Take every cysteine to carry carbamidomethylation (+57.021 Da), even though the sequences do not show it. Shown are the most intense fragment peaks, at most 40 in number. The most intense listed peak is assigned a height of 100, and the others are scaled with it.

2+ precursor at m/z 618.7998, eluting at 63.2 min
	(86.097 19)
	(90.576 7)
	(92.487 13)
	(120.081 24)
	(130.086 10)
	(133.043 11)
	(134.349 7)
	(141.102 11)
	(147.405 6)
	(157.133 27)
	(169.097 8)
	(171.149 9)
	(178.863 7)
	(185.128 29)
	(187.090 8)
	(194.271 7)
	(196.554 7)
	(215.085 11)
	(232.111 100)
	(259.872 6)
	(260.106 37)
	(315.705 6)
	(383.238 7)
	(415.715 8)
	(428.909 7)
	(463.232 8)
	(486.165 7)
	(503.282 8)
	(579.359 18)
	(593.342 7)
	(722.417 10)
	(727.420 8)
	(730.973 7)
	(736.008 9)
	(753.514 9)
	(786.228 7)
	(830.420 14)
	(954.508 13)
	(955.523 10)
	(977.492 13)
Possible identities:
1) CVFPTEENLK | 90%
Calculated monoisotopic mass: 1235.5856 Da
Precursor mass error: -0.5 ppm
Explained intensity: 45%
Cleavages seen: 3 of 9
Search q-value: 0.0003
What each peak is:
- 86.097: immonium L/I
- 120.081: immonium F
- 130.086: y1-NH3
- 133.043: a1
- 232.111: a2
- 260.106: b2
- 415.715: y7++
- 503.282: y4
- 830.420: y7
- 977.492: y8

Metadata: The biological source of the sample is Sparus aurata. Recorded for this sample: material: liver; trial: net handling; time: 45 days. Protein digestion was performed with trypsin. The instrument used was Q Exactive.